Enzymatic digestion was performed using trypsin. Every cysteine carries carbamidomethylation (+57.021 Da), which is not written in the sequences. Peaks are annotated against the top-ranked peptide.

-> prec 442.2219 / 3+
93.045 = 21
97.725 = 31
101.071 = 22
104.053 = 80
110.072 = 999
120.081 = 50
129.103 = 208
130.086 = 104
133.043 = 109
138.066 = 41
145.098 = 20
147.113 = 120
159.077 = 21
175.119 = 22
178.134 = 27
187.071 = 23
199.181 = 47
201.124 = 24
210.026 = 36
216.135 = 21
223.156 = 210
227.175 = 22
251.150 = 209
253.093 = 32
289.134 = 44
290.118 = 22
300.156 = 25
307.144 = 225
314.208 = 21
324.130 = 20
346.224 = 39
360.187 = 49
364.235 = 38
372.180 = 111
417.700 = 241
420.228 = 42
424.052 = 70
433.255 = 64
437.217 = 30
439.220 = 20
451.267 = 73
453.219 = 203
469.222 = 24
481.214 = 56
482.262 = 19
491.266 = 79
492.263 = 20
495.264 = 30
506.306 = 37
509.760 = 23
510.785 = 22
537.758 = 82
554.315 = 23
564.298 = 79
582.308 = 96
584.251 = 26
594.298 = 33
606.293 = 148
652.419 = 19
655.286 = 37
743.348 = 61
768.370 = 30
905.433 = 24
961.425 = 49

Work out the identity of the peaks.
147.113 y1 +K
307.144 y2 +C
420.228 y3 +I
491.266 y4 +A
606.293 y5 +D
743.348 y6 +H
372.180 y6++
961.425 y8 +SM
481.214 y8++
537.758 y9++ +L
594.298 y10++ +L
251.150 b2 +HL
364.235 b3 +L
451.267 b4 +S
582.308 b5 +M
360.187 b6++ +H
417.700 b7++ +D
905.433 b8 +A
453.219 b8++
509.760 b9++ +I
129.103 y1-H2O
130.086 y1-NH3
289.134 y2-H2O
290.118 y2-NH3
346.224 b3-H2O
433.255 b4-H2O
564.298 b5-H2O
223.156 a2
554.315 a5
159.077 internal-DA-CO
187.071 internal-DA
199.181 internal-LL-CO
201.124 internal-LS
227.175 internal-LL
253.093 internal-HD
300.156 internal-DAI
314.208 internal-LLS
324.130 internal-HDA
437.217 internal-HDAI
469.222 internal-LSMH
104.053 imm M
110.072 imm H
133.043 imm C(cam)

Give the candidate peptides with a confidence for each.
HLLSMHDAICK (99%)

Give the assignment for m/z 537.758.
It is y9++ at m/z 537.758: the last 9 residues (LSMHDAICK), charge 2+.

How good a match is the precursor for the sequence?
Calculated m/z: 442.2215; error: +0.8 ppm.

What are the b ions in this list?
b2, b3, b4, b5, b6, b7, b8 and b9.